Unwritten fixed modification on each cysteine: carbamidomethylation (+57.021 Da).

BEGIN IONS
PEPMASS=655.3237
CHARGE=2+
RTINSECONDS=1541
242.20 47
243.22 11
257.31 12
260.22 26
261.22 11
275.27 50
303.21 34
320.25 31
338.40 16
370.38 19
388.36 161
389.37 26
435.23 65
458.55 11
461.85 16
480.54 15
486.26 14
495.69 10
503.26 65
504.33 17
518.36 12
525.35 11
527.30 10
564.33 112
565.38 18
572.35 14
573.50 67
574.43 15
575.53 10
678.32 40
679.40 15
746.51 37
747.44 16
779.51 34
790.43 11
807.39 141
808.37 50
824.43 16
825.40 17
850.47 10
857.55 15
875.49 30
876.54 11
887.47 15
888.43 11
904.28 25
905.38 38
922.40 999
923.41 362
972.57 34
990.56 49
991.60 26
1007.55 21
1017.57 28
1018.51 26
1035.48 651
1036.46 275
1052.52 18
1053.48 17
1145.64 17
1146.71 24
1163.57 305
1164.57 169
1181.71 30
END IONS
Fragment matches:
y2 +KK	275.27
y3 +L	388.36
y4 +D	503.26
y6 +NE	746.51
y7 +E	875.49
y8 +D	990.56
b2 +YR	320.25
b3 +D	435.23
b4 +E	564.33
b5 +N	678.32
b6 +E	807.39
b7 +D	922.40
b8 +L	1035.48
b9 +K	1163.57
y8-18	972.57
b2-17	303.21
b7-18	904.28
b7-17	905.38
b8-18	1017.57
a8	1007.55
y3 isotope	389.37
y4 isotope	504.33
b4 isotope	565.38
b5 isotope	679.40
y6 isotope	747.44
b6 isotope	808.37
y7 isotope	876.54
b7 isotope	923.41
y8 isotope	991.60
b8 isotope	1036.46
b9 isotope	1164.57
First choice: YRDENEDLKK (confidence 99%)
Elemental formula: C55H88N16O21
Theoretical neutral mass: 1308.6310 Da
Backbone bonds with an ion: 8 of 9
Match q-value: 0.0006
Measured neutral mass: 1308.633 Da
Residues the ladder does not order: Y1-R2

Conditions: Whole cell extracts or sucrose-gradient fractions digested with LysC/trypsin (iST PreOmics kit); nano-LC C18 with DMSO/formic acid gradients; data-dependent positive mode on Q Exactive (HCD) or LTQ Orbitrap Velos (CID); MaxQuant label-free quantification. Experimental condition: organism: Bdellovibrio bacteriovorus; material: cells; extract: sucrose gradient top fraction (soluble cytosolic proteins); method: LTQ Orbitrap Velos, CID, 120 min stepped gradient. The peptides result from digestion with trypsin. Dissociation method: CID. Fragment m/z values are accurate only to about 0.5.